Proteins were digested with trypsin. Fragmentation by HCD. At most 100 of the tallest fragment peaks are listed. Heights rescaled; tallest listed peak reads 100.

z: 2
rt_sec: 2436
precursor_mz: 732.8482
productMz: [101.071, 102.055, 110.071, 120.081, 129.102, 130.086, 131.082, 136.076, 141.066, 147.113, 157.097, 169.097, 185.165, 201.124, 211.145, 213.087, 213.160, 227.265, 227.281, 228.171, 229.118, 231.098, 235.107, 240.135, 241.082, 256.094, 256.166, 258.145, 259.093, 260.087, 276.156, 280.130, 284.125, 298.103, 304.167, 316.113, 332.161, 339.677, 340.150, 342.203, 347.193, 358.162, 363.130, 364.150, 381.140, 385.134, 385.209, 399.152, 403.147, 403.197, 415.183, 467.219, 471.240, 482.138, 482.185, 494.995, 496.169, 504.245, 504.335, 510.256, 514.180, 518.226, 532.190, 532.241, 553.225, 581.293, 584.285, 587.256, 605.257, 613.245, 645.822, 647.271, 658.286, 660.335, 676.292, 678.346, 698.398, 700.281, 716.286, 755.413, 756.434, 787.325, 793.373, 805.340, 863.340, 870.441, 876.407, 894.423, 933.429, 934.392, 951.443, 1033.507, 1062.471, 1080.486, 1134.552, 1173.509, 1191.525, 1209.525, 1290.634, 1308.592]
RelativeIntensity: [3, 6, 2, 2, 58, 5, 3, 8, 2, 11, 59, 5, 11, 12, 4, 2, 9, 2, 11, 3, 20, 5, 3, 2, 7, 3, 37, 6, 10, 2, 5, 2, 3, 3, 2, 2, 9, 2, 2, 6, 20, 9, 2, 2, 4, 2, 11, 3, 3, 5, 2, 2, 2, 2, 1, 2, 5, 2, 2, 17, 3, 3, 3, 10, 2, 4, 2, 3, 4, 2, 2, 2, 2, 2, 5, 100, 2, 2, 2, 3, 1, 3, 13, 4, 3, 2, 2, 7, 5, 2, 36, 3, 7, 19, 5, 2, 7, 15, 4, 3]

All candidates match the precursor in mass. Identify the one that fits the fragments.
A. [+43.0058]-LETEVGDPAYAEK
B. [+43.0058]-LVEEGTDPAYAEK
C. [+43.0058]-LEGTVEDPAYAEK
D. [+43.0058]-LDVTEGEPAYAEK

B, namely [+43.0058]-LVEEGTDPAYAEK.

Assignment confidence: good, 90%
Peak assignments: y1 +K (147.11), y2 +E (276.16), y3 +A (347.19), y4 +Y (510.26), y5 +A (581.29), y6 +P (678.35), y6++ (339.68), y7 +D (793.37), y8 +T (894.42), y9 +G (951.44), y10 +E (1080.49), y11 +E (1209.53), y12 +V (1308.59), b1 +[+43.0058]-L (157.10), b2 +V (256.17), b3 +E (385.21), y1-NH3 (130.09), y2-H2O (258.15), y6-H2O (660.34), y8-H2O (876.41), y9-H2O (933.43), y9-H2O++ (467.22), y10-H2O (1062.47), y11-H2O (1191.53), a1 (129.10), a2 (228.17), int. PA (169.10), int. VE-CO (201.12), int. DP (213.09), int. VE (229.12), int. EE-CO (231.10), int. AY (235.11), int. EE-H2O (241.08), int. EE (259.09), int. DPA (284.13), int. EEG-H2O (298.10), int. EEG (316.11), int. PAY (332.16), int. VEE-H2O (340.15), int. VEE (358.16), int. YAE (364.15), int. EGTD (403.15), int. PAYA (403.20), int. VEEG (415.18), int. PAYAE (532.24), imm(E) (102.06), imm(Y) (136.08)